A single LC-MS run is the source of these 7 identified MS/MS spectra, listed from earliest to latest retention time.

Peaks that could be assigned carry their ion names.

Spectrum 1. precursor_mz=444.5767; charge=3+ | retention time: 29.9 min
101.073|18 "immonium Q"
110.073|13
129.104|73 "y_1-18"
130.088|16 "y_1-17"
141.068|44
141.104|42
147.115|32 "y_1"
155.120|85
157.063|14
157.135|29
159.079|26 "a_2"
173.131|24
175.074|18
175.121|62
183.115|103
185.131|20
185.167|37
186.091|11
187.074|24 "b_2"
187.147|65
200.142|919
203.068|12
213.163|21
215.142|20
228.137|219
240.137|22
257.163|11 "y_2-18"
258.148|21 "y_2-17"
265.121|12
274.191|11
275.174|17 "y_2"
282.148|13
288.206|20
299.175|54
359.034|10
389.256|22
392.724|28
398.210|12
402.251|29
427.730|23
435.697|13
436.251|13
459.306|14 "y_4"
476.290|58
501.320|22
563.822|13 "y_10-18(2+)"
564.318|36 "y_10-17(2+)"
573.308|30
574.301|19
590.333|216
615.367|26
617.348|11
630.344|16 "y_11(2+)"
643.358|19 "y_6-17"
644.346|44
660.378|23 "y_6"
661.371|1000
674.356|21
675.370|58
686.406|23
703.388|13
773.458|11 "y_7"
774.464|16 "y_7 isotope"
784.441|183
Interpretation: ADQDKLSNAIQK picked at isotope +1
ID confidence: 0.90
Mods: none | Molecular formula: C55H95N17O21 | Monoisotopic mass: 1329.6888 Da

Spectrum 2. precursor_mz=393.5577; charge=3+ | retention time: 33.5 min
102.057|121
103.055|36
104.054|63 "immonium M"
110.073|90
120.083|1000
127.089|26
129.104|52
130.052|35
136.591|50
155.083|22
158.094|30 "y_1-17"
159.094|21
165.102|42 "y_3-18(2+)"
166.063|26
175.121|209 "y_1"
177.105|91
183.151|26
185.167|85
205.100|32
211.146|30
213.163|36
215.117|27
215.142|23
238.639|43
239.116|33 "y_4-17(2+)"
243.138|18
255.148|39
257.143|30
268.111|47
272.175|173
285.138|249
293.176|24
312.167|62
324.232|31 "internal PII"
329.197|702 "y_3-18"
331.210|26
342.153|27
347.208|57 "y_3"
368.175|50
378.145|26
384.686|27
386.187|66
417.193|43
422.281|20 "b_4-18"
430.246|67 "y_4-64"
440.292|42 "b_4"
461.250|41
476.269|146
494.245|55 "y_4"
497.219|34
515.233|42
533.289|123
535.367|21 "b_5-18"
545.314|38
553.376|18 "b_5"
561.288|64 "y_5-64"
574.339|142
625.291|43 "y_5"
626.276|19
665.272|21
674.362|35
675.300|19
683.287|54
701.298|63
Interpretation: KTPIIMM(ox)TAR picked at isotope +1
ID confidence: 0.98
Mods: oxidation on M7 | Molecular formula: C50H92N14O14S2 | Monoisotopic mass: 1176.6359 Da

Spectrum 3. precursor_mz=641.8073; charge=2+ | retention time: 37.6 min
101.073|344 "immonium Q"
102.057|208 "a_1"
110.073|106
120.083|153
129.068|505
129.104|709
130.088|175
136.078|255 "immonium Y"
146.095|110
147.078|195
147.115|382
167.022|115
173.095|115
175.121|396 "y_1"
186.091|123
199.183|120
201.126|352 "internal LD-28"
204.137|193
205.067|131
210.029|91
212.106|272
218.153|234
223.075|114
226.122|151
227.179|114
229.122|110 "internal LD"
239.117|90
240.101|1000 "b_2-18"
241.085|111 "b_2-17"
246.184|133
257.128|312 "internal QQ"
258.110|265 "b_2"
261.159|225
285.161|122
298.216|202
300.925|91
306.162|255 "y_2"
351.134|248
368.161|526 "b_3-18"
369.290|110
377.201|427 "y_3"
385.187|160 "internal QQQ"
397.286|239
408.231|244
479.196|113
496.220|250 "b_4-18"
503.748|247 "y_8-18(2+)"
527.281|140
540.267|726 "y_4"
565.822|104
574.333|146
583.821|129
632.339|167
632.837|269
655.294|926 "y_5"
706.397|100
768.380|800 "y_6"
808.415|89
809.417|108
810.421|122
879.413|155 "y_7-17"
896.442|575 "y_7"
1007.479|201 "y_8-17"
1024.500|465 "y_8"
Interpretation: EQQQLDYAMR picked at isotope +1
ID confidence: 0.99
Mods: none | Molecular formula: C53H84N16O19S | Monoisotopic mass: 1280.5819 Da

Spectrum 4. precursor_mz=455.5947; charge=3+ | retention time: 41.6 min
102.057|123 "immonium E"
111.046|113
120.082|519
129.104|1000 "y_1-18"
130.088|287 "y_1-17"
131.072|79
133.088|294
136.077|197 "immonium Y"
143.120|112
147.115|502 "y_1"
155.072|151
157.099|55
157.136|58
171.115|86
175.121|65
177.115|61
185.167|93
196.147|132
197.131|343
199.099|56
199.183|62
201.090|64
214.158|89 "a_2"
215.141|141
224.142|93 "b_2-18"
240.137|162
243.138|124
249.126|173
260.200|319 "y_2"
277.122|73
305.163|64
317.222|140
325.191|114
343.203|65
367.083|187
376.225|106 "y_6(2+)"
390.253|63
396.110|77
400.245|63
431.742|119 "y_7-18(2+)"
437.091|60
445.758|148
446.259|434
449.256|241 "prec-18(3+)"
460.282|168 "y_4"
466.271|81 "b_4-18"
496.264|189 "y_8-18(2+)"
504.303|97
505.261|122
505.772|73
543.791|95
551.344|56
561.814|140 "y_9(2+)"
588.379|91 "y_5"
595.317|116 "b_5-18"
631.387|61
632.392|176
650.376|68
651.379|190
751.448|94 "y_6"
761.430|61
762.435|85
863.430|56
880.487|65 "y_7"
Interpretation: QLLEEYKAEIK picked at isotope +1
ID confidence: 0.99
Mods: none | Molecular formula: C62H102N14O20 | Monoisotopic mass: 1362.7395 Da

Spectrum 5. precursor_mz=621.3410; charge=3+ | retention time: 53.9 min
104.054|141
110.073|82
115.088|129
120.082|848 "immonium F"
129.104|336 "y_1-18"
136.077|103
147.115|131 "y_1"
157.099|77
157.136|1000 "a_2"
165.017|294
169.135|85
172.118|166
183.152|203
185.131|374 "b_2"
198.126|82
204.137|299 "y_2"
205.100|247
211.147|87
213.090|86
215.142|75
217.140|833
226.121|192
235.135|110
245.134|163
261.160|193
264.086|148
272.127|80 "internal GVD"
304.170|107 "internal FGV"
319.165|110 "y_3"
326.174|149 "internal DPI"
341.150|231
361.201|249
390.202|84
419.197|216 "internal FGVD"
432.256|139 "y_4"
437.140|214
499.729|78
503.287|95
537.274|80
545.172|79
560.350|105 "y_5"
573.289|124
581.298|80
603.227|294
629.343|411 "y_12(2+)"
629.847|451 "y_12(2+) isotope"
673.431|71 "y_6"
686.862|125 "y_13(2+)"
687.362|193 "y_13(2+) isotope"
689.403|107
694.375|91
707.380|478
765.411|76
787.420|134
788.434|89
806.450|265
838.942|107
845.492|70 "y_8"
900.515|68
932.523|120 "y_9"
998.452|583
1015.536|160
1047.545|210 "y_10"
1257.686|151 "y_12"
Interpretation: AIFGVDPIDSGDIKIDGK picked at isotope +2
ID confidence: 0.99
Mods: none | Molecular formula: C83H134N20O28 | Monoisotopic mass: 1858.9676 Da

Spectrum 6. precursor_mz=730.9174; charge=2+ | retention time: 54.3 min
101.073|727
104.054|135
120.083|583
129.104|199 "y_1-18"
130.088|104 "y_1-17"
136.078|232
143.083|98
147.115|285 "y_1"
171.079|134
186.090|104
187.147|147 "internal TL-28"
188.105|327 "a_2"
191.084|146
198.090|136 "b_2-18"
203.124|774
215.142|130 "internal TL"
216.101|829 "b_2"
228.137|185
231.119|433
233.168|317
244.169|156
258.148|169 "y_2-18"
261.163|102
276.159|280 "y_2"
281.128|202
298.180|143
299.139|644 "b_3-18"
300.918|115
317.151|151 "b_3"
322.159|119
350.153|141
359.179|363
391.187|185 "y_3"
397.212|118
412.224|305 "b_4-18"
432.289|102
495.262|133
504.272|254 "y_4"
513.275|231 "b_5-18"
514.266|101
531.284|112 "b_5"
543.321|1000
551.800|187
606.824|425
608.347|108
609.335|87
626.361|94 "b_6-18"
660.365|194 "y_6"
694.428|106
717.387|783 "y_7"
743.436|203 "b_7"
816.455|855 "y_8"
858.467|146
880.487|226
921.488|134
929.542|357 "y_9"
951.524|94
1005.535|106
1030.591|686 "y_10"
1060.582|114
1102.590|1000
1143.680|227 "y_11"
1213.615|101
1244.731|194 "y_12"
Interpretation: NTTLTIVGGVLDEK picked at isotope +1
ID confidence: 0.99
Mods: none | Molecular formula: C63H110N16O23 | Monoisotopic mass: 1458.7930 Da

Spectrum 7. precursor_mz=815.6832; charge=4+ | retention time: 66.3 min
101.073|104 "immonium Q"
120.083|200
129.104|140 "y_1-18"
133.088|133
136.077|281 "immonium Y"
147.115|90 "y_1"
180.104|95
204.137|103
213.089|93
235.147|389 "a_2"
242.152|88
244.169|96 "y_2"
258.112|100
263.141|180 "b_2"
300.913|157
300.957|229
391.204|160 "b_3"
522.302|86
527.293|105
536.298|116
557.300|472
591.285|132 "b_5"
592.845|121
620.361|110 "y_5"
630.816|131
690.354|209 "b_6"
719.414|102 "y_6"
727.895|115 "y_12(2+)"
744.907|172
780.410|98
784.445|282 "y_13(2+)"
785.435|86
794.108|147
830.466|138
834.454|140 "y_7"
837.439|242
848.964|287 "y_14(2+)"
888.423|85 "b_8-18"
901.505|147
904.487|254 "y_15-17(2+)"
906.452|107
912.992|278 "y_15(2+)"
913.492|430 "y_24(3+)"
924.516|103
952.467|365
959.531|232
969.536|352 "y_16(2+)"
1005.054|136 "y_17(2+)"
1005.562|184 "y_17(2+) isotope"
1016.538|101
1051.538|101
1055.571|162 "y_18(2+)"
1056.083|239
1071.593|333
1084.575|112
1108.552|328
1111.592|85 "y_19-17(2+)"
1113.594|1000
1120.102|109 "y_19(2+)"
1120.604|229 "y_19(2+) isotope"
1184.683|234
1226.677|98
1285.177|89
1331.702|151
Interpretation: YVQEAVSEIETAIQELELQHIDVYGRPK picked at isotope +2
ID confidence: 0.99
Mods: none | Molecular formula: C145H229N37O48 | Monoisotopic mass: 3256.6616 Da

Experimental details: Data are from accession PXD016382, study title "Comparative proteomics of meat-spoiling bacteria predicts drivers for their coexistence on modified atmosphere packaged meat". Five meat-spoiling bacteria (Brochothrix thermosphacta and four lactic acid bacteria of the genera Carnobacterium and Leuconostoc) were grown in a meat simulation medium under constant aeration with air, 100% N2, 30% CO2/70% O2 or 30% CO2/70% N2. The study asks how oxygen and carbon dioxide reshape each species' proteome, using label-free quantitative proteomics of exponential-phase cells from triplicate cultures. Conditions of this sample: material: bacterial cells; medium: meat simulation medium; time: exponential growth phase. Proteins were subjected to digestion with trypsin. Recorded with HCD fragmentation (instrument: Q Exactive HF-X).